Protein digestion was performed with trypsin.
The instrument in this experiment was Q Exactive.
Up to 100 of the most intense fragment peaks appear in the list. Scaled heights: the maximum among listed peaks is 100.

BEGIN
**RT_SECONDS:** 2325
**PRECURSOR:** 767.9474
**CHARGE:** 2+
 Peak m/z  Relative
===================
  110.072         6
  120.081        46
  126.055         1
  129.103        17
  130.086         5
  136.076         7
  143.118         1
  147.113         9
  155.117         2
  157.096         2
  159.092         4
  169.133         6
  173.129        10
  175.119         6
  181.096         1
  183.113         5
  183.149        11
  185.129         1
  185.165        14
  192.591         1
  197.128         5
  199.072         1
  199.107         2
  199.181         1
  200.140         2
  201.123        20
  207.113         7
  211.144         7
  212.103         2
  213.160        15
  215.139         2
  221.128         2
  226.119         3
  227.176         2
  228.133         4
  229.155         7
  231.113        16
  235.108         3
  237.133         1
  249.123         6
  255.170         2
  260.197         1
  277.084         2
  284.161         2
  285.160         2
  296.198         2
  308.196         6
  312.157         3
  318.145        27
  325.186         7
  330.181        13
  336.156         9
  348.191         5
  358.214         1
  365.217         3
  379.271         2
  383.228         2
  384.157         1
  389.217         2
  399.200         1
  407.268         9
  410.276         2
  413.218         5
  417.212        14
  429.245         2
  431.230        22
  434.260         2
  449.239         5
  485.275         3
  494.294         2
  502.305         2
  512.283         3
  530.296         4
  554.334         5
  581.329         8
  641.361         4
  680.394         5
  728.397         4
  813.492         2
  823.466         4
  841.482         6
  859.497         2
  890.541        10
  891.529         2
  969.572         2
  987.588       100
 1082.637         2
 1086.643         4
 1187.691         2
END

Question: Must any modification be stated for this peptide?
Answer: No.

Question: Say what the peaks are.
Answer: 120.081 -> immonium F, 129.103 -> y1-H2O, 130.086 -> y1-NH3, 147.113 -> y1, 169.133 -> internal VP-CO, 173.129 -> a2, 183.113 -> b2-H2O, 183.149 -> internal PL-CO, 185.165 -> internal LV-CO, 197.128 -> internal VP, 201.123 -> b2, 207.113 -> internal SF-CO, 211.144 -> internal PL, 213.160 -> internal LV, 221.128 -> internal FT-CO, 231.113 -> internal FT-H2O, 235.108 -> internal SF, 249.123 -> internal FT, 260.197 -> y2, 308.196 -> internal PPL, 318.145 -> internal SFT-H2O, 330.181 -> b3-H2O, 336.156 -> internal SFT, 348.191 -> b3, 407.268 -> internal VPPL, 431.230 -> b4-H2O, 434.260 -> y4, 449.239 -> b4, 494.294 -> y9++, 530.296 -> b5-H2O, 554.334 -> internal PPLVF, 581.329 -> y5, 641.361 -> internal PPLVFS, 680.394 -> y6, 890.541 -> y8, 969.572 -> y9-H2O, 987.588 -> y9, 1086.643 -> y10, 1187.691 -> y11

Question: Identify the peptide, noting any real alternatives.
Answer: LSFTVPPLVFSSLK (confidence 0.99)

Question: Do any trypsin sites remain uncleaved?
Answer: The peptide contains none.

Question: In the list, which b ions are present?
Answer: b2, b3 and b4.